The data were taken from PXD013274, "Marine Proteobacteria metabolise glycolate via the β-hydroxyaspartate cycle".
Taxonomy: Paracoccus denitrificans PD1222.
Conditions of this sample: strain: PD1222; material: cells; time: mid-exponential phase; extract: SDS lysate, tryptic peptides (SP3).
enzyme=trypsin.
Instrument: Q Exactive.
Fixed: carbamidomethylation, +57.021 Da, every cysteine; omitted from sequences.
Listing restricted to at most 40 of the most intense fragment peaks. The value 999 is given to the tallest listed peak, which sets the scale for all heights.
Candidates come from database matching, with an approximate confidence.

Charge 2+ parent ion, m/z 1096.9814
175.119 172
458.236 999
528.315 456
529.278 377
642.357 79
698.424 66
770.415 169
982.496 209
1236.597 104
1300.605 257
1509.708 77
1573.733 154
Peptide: LAGCSMCLGM[+15.9949]NPDQLAPGER
Probability correct: 0.90
Modifications: oxidation on M10
Chemical formula: C87H145N27O31S4
Monoisotopic mass: 2191.9483 Da
Backbone bonds with an ion: 7 of 19
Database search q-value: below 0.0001
Protein: 3-isopropylmalate dehydratase large subunit (leuC, A1B513)
Protein positions: 412-431
Taxon: Paracoccus denitrificans
Residues whose order the peaks leave open: L1-L8, G9-N11, P12-D13, P17-E19
Peak assignments:
458.236 → y4
529.278 → y5
1300.605 → y12
982.496 → y9
175.119 → y1
770.415 → y7
1236.597 → y12-CH4SO
642.357 → y6
1509.708 → y14-CH4SO